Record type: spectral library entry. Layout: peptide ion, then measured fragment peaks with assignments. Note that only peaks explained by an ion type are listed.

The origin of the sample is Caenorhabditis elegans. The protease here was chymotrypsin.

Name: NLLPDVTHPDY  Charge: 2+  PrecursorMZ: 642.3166
m/z 136.076 (55) immonium Y
m/z 185.092 (39) internal PD-CO
m/z 200.140 (999) a2
m/z 211.108 (65) b2-NH3
m/z 213.087 (153) internal PD
m/z 228.135 (537) b2
m/z 235.119 (67) internal HP
m/z 239.114 (73) internal TH
m/z 323.209 (78) b3-H2O
m/z 326.173 (37) internal LPD
m/z 338.182 (47) internal VTH
m/z 341.219 (344) b3
m/z 394.162 (186) y3
m/z 413.205 (109) internal PDVT
m/z 513.211 (122) y4-H2O
m/z 531.221 (114) y4
m/z 550.263 (440) internal PDVTH
m/z 632.269 (55) y5
m/z 731.338 (55) y6
m/z 846.364 (66) y7
m/z 943.418 (516) y8
m/z 1056.502 (73) y9
Match confidence: almost certain, 99%

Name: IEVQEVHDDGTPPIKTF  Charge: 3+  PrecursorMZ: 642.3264
m/z 166.086 (87) y1
m/z 183.149 (65) internal PI-CO
m/z 211.144 (68) internal PI
m/z 215.139 (719) a2
m/z 228.135 (117) internal VQ
m/z 230.150 (47) internal KT
m/z 243.134 (705) b2
m/z 253.094 (57) internal HD
m/z 258.109 (92) internal QE
m/z 267.135 (155) y2
m/z 308.198 (138) internal PPI
m/z 339.167 (76) internal EVQ-H2O
m/z 339.240 (123) internal PIK
m/z 357.177 (214) internal EVQ
m/z 377.219 (61) y3-H2O
m/z 395.230 (297) y3
m/z 436.293 (401) internal PPIK
m/z 440.288 (59) internal PIKT
m/z 486.220 (62) internal EVQE
m/z 537.341 (49) internal PPIKT
m/z 605.367 (232) y5
m/z 684.409 (58) y6-H2O
m/z 702.420 (999) y6
m/z 1090.542 (61) y10
m/z 1122.507 (59) b10
m/z 1205.543 (133) b11-H2O
m/z 1223.556 (64) b11
m/z 1227.603 (137) y11
m/z 1326.671 (48) y12
m/z 1455.715 (60) y13
Match confidence: almost certain, 99%

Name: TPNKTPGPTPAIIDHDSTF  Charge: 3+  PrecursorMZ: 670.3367
m/z 166.086 (301) y1
m/z 169.097 (370) internal PA
m/z 171.113 (355) a2
m/z 199.108 (258) b2
m/z 212.103 (160) internal PN
m/z 243.145 (96) internal NK
m/z 253.093 (393) internal DH
m/z 267.134 (130) y2
m/z 282.181 (204) internal PAI
m/z 344.192 (88) internal NKT
m/z 353.182 (96) internal TPGP
m/z 366.177 (88) internal IDH
m/z 368.120 (220) internal DHD
m/z 441.246 (400) b4
m/z 447.739 (96) b9²⁺
m/z 481.204 (290) internal IDHD
m/z 510.293 (126) internal PAIID
m/z 524.283 (137) b5-H2O
m/z 542.294 (436) b5
m/z 595.320 (108) internal PNKTPG
m/z 606.253 (408) y5
m/z 647.352 (195) internal PAIIDH
m/z 678.360 (189) b7-H2O
m/z 696.368 (455) b7
m/z 721.280 (300) y6
m/z 765.426 (169) a8
m/z 775.410 (199) b8-H2O
m/z 793.422 (375) b8
m/z 816.352 (90) y7-H2O
m/z 834.364 (279) y7
m/z 876.457 (193) b9-H2O
m/z 894.468 (217) b9
m/z 922.459 (79) b18²⁺
m/z 947.448 (346) y8
m/z 1018.486 (350) y9
m/z 1097.527 (132) y10-H2O
m/z 1115.538 (999) y10
Match confidence: almost certain, 99%

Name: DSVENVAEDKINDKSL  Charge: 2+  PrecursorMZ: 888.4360
m/z 171.113 (135) internal VA
m/z 175.072 (120) a2
m/z 185.056 (172) b2-H2O
m/z 201.087 (122) internal AE
m/z 201.124 (208) y2-H2O
m/z 203.066 (542) b2
m/z 226.083 (140) internal EN-H2O
m/z 229.119 (384) internal VE
m/z 244.093 (412) internal EN
m/z 244.129 (465) internal DK
m/z 284.124 (993) b3-H2O
m/z 302.135 (435) b3
m/z 325.151 (251) internal VEN-H2O
m/z 343.161 (411) internal VEN
m/z 347.228 (144) y3
m/z 431.178 (300) b4
m/z 444.209 (249) internal AEDK
m/z 486.256 (131) internal EDKI
m/z 528.197 (164) b5-NH3
m/z 545.222 (225) b5
m/z 576.300 (231) y5
m/z 627.266 (258) b6-NH3
m/z 644.291 (393) b6
m/z 689.385 (168) y6
m/z 715.326 (135) b7
m/z 817.482 (204) y7
m/z 932.505 (215) y8
m/z 1061.547 (198) y9
m/z 1114.580 (159) y10-H2O
m/z 1132.586 (999) y10
m/z 1200.574 (175) b11
m/z 1231.662 (323) y11
m/z 1327.701 (133) y12-H2O
m/z 1345.702 (285) y12
m/z 1457.720 (151) y13-NH3
m/z 1474.757 (254) y13
Match confidence: almost certain, 99%